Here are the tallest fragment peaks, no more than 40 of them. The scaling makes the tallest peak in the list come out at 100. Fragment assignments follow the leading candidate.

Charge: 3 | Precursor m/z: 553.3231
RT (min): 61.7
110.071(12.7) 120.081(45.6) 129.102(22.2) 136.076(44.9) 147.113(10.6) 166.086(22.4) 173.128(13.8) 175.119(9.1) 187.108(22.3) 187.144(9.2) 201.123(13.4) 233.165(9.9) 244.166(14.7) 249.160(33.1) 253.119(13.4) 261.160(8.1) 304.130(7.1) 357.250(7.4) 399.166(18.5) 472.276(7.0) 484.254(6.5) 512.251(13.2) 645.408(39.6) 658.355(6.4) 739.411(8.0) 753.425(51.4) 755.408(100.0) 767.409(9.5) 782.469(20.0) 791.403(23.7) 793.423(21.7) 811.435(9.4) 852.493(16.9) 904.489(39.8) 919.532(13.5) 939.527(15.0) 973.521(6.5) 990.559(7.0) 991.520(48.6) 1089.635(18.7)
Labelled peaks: 175.119 y1 +R; 645.408 y5; 782.469 y6 +H; 919.532 y7 +H; 990.559 y8 +A; 1089.635 y9 +V; 187.108 a2; 110.071 Imm-H; 120.081 Imm-F
Top hit: DVQLIVAHHPILFR
Confidence in the match: fairly high
Formula: C78H124N22O18
Calculated mass: 1656.9464 Da
Precursor mass error: +0.6 ppm
Bonds covered: 6 of 13
Precursor neutral mass: 1656.947 Da

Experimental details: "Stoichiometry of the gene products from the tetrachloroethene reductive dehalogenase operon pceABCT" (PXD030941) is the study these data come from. The peptides come from proteins digested with trypsin. Spectrometer: Orbitrap Exploris 480.